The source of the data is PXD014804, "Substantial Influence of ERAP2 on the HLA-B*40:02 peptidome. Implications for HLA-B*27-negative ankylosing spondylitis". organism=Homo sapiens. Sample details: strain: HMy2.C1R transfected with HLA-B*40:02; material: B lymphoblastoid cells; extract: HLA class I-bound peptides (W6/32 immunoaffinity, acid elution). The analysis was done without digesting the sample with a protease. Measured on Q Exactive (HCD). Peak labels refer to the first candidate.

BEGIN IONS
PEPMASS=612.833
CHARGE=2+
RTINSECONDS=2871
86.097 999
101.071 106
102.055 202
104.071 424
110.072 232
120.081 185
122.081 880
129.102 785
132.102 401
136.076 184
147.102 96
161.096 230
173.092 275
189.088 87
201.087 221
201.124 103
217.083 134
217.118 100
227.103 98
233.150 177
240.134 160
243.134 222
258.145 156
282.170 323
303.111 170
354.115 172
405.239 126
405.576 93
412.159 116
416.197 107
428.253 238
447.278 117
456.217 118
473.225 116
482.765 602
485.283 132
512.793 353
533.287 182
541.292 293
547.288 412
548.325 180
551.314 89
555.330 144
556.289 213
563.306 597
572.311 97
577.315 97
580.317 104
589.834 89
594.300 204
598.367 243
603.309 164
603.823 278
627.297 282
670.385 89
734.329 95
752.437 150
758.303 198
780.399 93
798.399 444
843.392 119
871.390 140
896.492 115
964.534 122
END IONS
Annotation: y1 +L (132.102), y4 +PDE (473.225), y6 +PG (627.297), y8 +RL (896.492), y9²⁺ +K (512.793), y10²⁺ +E (577.315), b2 +AE (201.087), b4 +KR (485.283), b5 +L (598.367), b7 +PG (752.437), b9²⁺ +PD (482.765), b10²⁺ +E (547.288), y2-H2O (243.134), a2 (173.092), precursor-H2O²⁺ (603.823), Imm-L/I (86.097), Imm-E (102.055)
Ranking: {"AEKRLPGPDEL": "99%"}
PTMs: none
Monoisotopic mass: 1223.6510 Da
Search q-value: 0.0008
Species: Homo sapiens
Stretches of unproven order: P6-G7, P8-D9